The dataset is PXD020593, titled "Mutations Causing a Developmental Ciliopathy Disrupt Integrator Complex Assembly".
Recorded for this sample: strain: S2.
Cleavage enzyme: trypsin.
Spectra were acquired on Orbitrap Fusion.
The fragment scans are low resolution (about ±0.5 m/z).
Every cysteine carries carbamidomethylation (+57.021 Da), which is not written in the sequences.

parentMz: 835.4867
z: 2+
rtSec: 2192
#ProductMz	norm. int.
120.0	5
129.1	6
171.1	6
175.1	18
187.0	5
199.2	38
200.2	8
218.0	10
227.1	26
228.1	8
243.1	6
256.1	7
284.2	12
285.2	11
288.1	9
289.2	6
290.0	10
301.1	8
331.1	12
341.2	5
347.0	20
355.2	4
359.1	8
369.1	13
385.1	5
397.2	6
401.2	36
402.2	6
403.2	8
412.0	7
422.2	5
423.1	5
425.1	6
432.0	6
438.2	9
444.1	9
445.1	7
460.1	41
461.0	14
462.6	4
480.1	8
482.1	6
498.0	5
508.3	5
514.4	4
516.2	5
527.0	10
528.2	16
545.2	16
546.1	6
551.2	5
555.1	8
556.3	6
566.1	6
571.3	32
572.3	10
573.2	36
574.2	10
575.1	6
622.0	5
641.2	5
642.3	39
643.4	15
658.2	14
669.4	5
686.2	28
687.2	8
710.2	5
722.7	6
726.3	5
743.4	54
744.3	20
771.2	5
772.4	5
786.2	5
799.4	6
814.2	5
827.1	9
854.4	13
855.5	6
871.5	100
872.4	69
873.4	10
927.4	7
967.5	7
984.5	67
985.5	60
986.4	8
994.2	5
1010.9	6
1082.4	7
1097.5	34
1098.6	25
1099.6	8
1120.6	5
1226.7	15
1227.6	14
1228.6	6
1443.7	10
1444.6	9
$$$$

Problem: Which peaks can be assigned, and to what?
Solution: 175.1 [y1+] | 199.2 [a2+] | 227.1 [b2+] | 256.1 [a3+] | 284.2 [b3+] | 288.1 [y2+] | 401.2 [y3+] | 402.2 [y3+ iso1] | 444.1 [b4+] | 514.4 [y4+] | 545.2 [a5+] | 555.1 [b5-H2O+] | 571.3 [y5+] | 572.3 [y5+ iso1] | 573.2 [b5+] | 574.2 [b5+ iso1] | 642.3 [y6+] | 643.4 [y6+ iso1] | 658.2 [a6+] | 686.2 [b6+] | 687.2 [b6+ iso1] | 726.3 [y7-NH3+] | 743.4 [y7+] | 744.3 [y7+ iso1] | 799.4 [b7+] | 854.4 [y8-NH3+] | 855.5 [y8-NH3+ iso1] | 871.5 [y8+] | 872.4 [y8+ iso1] | 927.4 [b8+] | 967.5 [y9-NH3+] | 984.5 [y9+] | 1082.4 [b10-NH3+] | 1097.5 [y10+] | 1098.6 [y10+ iso1] | 1226.7 [y11+] | 1227.6 [y11+ iso1] | 1443.7 [y13+] | 1444.6 [y13+ iso1]

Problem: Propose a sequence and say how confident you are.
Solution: ILGCELIQTAGILLR 99%

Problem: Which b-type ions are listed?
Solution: b2, b3, b4, b5, b6, b7 and b8.

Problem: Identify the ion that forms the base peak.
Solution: m/z: 871.5 | Ion: y8+ | Description: the last 8 residues (QTAGILLR), charge 1+